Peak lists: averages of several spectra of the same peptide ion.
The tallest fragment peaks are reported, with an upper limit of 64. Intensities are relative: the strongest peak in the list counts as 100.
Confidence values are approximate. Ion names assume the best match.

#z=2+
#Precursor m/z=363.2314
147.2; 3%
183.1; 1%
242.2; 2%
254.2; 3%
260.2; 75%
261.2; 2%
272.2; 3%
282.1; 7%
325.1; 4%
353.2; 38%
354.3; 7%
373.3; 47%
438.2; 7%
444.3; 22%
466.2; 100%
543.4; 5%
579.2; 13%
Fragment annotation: y1 at 147.2; y2 at 260.2; y3 at 373.3; y4 at 444.3; y5 at 543.4; y5(2+) at 272.2; b2 at 183.1; b3 at 282.1; b4 at 353.2; b5 at 466.2; b6 at 579.2; y2-H2O at 242.2; a3 at 254.2; a4 at 325.1; a5 at 438.2
Potential peptides:
  E[Glu->pyro-Glu]AVALLK (0.99)
PTMs: cyclisation to pyroglutamate on E1 | Elemental formula: C34H60N8O9 | Share of listed intensity explained: 98% | Order taken from the database: E1-A2

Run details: Species of origin: Schizosaccharomyces pombe. The peptide ions were fragmented by CID. Fragments were measured at unit resolution, so match them within 0.5 m/z.